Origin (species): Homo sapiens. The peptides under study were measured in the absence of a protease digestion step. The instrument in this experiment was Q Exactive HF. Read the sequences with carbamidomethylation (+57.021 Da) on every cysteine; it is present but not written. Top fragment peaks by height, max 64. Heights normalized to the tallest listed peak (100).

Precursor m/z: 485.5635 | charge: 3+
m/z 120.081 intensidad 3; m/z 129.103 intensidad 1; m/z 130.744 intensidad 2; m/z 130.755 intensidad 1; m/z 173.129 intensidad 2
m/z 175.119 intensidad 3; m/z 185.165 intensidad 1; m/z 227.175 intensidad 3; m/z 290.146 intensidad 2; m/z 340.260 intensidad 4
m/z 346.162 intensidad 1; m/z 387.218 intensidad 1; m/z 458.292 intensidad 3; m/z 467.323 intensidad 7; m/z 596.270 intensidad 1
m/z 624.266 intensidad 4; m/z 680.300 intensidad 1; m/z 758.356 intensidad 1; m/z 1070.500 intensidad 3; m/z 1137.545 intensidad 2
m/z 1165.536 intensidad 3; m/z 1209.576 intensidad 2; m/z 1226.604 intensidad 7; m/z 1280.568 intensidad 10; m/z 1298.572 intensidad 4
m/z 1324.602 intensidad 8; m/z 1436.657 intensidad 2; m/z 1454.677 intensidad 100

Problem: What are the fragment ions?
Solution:
175.119  y1 +R
290.146  y2 +D
680.300  y5 +FNE
1070.500  y8 +FSR
1226.604  y9 +R
1165.536  b9
1280.568  b10 +D
1209.576  y9-NH3
1324.602  y10-NH3
758.356  b6-NH3
1137.545  a9
1454.677  parent
120.081  immonium F

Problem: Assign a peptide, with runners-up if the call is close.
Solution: [+42.0106]-ADRFSRFNEDR (0.99)

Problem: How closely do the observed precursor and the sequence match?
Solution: By calculation the m/z is 485.5639, which means an error of -0.8 ppm.